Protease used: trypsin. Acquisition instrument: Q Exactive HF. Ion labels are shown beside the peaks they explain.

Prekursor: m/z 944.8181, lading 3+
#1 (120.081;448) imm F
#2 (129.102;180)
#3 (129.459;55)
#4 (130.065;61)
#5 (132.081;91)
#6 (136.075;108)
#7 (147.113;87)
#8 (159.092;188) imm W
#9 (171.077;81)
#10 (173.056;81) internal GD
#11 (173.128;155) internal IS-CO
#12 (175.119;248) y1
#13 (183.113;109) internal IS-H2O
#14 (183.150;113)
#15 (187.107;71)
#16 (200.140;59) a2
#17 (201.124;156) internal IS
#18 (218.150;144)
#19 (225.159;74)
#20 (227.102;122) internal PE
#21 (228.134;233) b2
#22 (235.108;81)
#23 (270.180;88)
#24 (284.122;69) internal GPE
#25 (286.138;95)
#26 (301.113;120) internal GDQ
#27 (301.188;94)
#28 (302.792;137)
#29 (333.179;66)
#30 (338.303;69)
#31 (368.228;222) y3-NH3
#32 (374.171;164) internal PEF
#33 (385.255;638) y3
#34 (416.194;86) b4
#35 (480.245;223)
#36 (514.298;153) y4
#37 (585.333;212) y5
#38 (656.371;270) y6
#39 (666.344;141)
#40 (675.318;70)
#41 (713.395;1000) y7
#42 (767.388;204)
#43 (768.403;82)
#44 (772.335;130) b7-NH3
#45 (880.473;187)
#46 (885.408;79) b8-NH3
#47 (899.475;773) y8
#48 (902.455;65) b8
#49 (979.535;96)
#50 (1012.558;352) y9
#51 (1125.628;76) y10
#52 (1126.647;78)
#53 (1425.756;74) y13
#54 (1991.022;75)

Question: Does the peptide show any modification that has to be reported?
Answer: No modifications to list.

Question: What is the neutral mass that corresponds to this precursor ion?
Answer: The expression (m/z − 1.00728) × 3 evaluates to 2831.432 Da.

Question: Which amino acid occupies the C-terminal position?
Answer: It is arginine (R).

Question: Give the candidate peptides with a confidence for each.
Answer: LNMGPEFISAFTVGDQLLWGAAEPLR (prob. 0.99)
Likely co-fragmented peptide: GVLGYTEDAVVSTDFNGEVLTSVFDAK (3+, m/z 945.13): 147.113: y1; 218.150: y2; 270.180: b3; 333.179: y3; 480.245: y4; 666.344: y6; 767.388: y7; 880.473: y8